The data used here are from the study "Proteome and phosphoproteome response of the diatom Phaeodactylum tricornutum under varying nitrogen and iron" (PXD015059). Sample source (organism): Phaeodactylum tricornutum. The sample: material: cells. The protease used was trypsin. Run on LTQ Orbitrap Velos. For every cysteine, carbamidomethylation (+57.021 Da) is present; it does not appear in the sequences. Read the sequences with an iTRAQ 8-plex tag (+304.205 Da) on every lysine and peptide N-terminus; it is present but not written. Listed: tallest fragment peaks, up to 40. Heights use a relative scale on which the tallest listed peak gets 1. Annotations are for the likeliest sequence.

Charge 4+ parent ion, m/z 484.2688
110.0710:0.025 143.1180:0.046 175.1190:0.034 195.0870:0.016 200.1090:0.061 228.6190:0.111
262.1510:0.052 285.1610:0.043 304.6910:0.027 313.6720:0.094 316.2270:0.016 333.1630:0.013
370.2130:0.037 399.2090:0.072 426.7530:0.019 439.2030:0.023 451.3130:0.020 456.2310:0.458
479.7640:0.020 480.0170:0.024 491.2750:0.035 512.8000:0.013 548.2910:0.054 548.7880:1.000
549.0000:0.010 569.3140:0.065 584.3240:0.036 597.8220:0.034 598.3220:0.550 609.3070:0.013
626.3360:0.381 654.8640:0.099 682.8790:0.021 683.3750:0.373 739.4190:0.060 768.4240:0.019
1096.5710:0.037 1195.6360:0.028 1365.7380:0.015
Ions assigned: 175.12 = y1, 262.15 = y2, 399.21 = y3, 200.11 = y3^2, 456.23 = y4, 228.62 = y4^2, 569.31 = y5, 285.16 = y5^2, 626.34 = y6, 313.67 = y6^2, 739.42 = y7, 370.21 = y7^2, 304.69 = b2^2, 426.75 = b4^2, 491.28 = b5^2, 1096.57 = b6, 548.79 = b6^2, 1195.64 = b7, 598.32 = b7^2, 654.86 = b8^2, 1365.74 = b9, 683.38 = b9^2, 768.42 = b11^2, 439.20 = y4-NH3, 609.31 = y6-NH3, 479.76 = precursor-H2O^4, 195.09 = internal GH, 110.07 = imm. H, 480.02 = precursor-H2O^4+i
Peptide candidates:
1) FRPFEDVLGIGHSR 99%
Molecular formula: C81[13C]7H136N25[15N]O23
Monoisotopic mass: 1933.0477 Da
Cleavages seen: 11 of 13
Taxon: Phaeodactylum tricornutum
Neutral mass: 1933.046 Da
Order taken from the database: F1-R2, P3-F4